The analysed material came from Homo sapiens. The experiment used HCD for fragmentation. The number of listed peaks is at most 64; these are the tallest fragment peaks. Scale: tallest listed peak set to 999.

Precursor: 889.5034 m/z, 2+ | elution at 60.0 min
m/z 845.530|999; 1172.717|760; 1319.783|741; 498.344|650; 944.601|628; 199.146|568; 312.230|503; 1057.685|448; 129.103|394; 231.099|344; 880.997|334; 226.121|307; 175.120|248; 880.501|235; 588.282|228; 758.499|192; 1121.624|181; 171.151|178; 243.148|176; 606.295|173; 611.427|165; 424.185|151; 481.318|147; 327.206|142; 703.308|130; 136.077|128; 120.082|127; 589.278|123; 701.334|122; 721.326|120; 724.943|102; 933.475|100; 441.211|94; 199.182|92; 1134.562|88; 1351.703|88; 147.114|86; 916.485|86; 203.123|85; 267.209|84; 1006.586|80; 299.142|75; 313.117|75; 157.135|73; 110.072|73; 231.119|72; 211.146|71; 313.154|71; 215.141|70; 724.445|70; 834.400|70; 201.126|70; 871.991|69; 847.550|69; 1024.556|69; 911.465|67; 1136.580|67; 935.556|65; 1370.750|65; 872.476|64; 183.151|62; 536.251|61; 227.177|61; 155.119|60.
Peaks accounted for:
120.082 Imm-F
175.120 y1
183.151 internal IP-CO
199.182 internal LL-CO
211.146 internal IP
227.177 internal LL
243.148 internal NK
313.117 b3-H2O
441.211 b4-H2O
481.318 y4-NH3
498.344 y4
588.282 b5-H2O
606.295 b5
611.427 y5
703.308 b6-H2O
721.326 b6
724.445 y12^2
724.943 y12^2 isotope
758.499 y6
834.400 b7
845.530 y7
880.501 p-H2O^2
880.997 p-NH3^2
933.475 b8
944.601 y8
1057.685 y9
1172.717 y10
1319.783 y11
Best candidate: ESNKFDLVSFIPLLR
Assignment confidence: 0.99
Not ruled out: -
Chemical formula: C83H132N20O23; Theoretical neutral mass: 1776.9774 Da; Residues the ladder does not order: E1-N3, P12-L14